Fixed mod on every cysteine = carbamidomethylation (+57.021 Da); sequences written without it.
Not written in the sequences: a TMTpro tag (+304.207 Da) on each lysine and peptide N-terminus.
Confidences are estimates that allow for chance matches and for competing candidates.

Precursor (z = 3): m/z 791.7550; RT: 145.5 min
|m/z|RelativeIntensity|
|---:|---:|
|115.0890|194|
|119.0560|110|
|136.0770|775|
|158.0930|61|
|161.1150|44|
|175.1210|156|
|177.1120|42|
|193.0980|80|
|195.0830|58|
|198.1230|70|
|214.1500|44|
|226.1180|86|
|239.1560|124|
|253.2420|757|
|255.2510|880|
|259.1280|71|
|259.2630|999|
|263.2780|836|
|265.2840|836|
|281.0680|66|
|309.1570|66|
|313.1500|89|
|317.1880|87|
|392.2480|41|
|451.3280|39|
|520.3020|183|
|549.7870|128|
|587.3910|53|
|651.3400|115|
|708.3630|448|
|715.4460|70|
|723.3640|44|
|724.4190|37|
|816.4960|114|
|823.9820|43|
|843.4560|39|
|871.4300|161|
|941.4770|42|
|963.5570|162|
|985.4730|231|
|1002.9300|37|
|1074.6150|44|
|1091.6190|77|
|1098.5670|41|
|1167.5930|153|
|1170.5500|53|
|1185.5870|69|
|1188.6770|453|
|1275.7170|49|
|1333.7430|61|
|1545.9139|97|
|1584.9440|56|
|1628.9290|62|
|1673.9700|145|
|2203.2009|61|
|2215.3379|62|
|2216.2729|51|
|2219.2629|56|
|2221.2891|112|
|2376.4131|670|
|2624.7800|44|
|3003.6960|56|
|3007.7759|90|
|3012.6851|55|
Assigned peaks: 175.12 -> y1; 587.39 -> y5; 715.45 -> y6; 816.50 -> y7; 963.56 -> y8; 1091.62 -> y9; 1188.68 -> y10; 1275.72 -> y11; 392.25 -> b1; 520.30 -> b2; 651.34 -> b3; 708.36 -> b4; 871.43 -> b5; 985.47 -> b6; 1098.57 -> b7; 1185.59 -> b8; 158.09 -> y1-NH3; 1074.62 -> y9-NH3; 1167.59 -> b8-H2O; 313.15 -> internal-SPQ; 136.08 -> Y immonium
Top hit: SQMGYNLSPQFTQLLVSR - near certain
Chemical formula: C99[13C]7H170N26[15N]2O31S; Calculated mass: 2372.2483 Da; Mass error: -2.2 ppm; Backbone bonds with an ion: 14 of 17; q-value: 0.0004; Precursor neutral mass: 2372.243 Da; Order not shown by the fragments: L14-S17

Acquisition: Sample species: Cricetulus griseus. The sample: run type: fraction series; strain: CHO-K1 GS; material: cells; extract: tryptic peptides, high pH reversed-phase fraction; fraction: fraction 4. The sample was digested using trypsin. Acquisition instrument: timsTOF Pro.